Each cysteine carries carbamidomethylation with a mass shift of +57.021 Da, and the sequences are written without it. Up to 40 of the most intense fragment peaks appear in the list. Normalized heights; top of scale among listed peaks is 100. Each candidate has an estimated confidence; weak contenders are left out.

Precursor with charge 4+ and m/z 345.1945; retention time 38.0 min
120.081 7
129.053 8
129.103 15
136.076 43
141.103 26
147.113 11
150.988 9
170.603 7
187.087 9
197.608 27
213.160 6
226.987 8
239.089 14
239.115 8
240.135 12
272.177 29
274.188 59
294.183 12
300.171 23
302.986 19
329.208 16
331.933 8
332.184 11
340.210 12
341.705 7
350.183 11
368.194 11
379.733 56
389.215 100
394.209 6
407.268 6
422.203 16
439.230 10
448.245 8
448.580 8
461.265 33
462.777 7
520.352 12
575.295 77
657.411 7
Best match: EKQAYTHIIFK, probability 0.99
Molecular formula: C65H100N16O17
Bonds covered: 7 of 10
Protein's organism: Homo sapiens
Fragment ions:
y1: 147.11
y2: 294.18
y3: 407.27
y4: 520.35
y5: 657.41
y5 2+: 329.21
y6 2+: 379.73
y7 2+: 461.27
y1-H2O: 129.10
b2-H2O: 240.14
b3-H2O: 368.19
b4-H2O: 439.23
F immonium: 120.08
Y immonium: 136.08

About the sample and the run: Source species: Homo sapiens. The protease here was trypsin. Fragmentation by HCD.